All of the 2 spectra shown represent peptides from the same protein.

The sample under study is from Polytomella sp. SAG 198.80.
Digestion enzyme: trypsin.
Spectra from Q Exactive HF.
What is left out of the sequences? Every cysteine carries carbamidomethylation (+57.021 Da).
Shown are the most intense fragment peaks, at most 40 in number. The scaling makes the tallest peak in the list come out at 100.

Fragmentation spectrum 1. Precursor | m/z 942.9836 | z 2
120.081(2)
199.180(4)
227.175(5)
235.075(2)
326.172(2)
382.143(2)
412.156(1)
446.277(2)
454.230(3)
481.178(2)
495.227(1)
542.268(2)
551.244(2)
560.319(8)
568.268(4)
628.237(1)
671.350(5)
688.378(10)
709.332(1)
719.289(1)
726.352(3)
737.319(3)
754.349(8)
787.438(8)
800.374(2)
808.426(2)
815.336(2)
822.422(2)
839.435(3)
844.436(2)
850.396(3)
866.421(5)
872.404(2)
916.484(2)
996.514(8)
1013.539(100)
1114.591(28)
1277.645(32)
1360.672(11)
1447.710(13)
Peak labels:
y3	446.277
y4	560.319
y5	688.378
y6	787.438
y7	916.484
y8	1013.539
y9	1114.591
y10	1277.645
b2	227.175
y5-NH3	671.350
y8-NH3	996.514
b7-CH4SO	808.426
a2	199.180
int(SM(+15.99))	235.075
int(PEV)	326.172
int(FSM(+15.99))	382.143
int(M(+15.99)YT)	412.156
int(PEVQ)	454.230
int(LFSM(+15.99))	495.227
int(QNWL)	542.268
int(PEVQN)	568.268
int(PEVQNW)	754.349
immonium F	120.081
Possible sequences: {"LLFSM(+15.99)YTPEVQNWLK": "99%"}

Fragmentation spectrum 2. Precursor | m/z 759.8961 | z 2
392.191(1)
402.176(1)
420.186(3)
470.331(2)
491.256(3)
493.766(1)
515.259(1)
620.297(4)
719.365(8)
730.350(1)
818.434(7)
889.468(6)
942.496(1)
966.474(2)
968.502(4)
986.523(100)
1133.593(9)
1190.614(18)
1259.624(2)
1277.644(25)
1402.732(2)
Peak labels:
y4	491.256
y5	620.297
y6	719.365
y7	818.434
y8	889.468
y9	986.523
y9²⁺	493.766
y10	1133.593
y11	1190.614
y12	1277.644
y12-H2O	1259.624
b6-H2O	515.259
Possible sequences: {"GAISGFPAVVETSQR": "99%"}

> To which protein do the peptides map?
Isochorismatase-like domain-containing protein (PPAR00522_LOCUS15219, A0A7S0V9V2, Polytomella parva).

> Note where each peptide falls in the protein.
GAISGFPAVVETSQR (30-44), LLFSMYTPEVQNWLK (87-101).

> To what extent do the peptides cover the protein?
The peptides include 30 of the 202 residues of the protein (15%).